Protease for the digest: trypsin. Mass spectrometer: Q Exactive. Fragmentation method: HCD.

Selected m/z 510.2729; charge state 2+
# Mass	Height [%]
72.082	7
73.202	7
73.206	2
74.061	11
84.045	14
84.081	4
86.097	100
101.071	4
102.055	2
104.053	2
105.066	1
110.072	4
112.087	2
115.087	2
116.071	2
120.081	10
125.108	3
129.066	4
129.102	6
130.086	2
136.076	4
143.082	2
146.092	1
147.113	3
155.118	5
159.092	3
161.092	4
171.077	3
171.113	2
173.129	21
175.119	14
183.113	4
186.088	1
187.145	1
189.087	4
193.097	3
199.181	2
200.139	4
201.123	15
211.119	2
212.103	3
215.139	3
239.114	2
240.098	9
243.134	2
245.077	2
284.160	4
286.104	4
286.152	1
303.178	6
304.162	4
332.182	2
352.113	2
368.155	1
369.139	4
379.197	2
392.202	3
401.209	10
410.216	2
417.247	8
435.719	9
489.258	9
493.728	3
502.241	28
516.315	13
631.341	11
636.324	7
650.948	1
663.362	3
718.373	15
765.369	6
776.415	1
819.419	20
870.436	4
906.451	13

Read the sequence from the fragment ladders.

Charge 2+ and m/z 510.2729 put the neutral mass of the precursor at 1018.531 Da.

Beginning at water plus a proton (19.018), read the y ions from the C-terminus:
y1 175.119: +156.101 = R
y2 304.162: +129.043 = E
y3 417.247: +113.085 = L/I
y4 516.315: +99.068 = V
y5 631.341: +115.026 = D
y6 718.373: +87.032 = S
y7 819.419: +101.046 = T
y8 906.451: +87.032 = S
Last y ion to MH+: 113.09 = L/I

Match: LSTSDVLER, calculated mass 1018.529 Da. The ladders do not distinguish L from I.

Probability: 99%
Explained peaks: imm. V = 72.082, imm. T = 74.061, imm. E-H2O = 84.045, imm. L/I = 86.097, imm. E = 102.055, imm. R-NH3 = 112.087, internal ST-CO = 161.092, internal ST-H2O = 171.077, a2 = 173.129, y1 = 175.119, b2-H2O = 183.113, internal ST = 189.087, b2 = 201.123, internal LE-CO = 215.139, internal LE = 243.134, b3-H2O = 284.160, y2-H2O = 286.152, y2 = 304.162, y7-H2O++ = 401.209, y7++ = 410.216, y3 = 417.247, y4 = 516.315, y5 = 631.341, y6 = 718.373, y7 = 819.419, y8 = 906.451